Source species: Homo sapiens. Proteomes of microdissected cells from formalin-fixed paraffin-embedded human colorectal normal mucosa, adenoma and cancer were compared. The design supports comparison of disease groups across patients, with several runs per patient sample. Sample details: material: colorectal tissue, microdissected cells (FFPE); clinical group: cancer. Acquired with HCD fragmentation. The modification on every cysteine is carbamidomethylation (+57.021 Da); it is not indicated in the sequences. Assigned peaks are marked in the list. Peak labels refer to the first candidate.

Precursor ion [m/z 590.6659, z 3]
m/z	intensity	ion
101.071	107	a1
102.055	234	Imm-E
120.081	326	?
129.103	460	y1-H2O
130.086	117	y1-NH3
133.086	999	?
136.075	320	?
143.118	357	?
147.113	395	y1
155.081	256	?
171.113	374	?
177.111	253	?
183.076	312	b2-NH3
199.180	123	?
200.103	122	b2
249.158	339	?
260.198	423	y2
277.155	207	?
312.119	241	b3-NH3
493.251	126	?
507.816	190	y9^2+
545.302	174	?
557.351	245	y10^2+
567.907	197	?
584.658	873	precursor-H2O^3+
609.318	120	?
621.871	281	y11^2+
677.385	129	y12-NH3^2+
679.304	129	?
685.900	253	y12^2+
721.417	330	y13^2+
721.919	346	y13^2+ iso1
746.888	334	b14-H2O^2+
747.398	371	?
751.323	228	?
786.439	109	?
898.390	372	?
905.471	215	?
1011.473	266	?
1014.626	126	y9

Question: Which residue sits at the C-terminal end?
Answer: It is lysine (K).

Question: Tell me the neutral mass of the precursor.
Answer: Using (m/z − 1.00728) × 3, the mass is 1768.976 Da.

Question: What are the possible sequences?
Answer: QAEAQEVTIARAIELK - very strong

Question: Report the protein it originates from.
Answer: BRO1 domain-containing protein BROX (BROX, Q5VW32), residues 188 to 203.

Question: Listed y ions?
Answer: y1, y2, y9, y10, y11, y12 and y13.

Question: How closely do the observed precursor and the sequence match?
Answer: m/z calculated: 590.6634. Resulting error: +4.3 ppm.

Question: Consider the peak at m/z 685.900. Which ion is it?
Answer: Identity of m/z 685.900: y12^2+ - the last 12 residues (QEVTIARAIELK), charge 2+.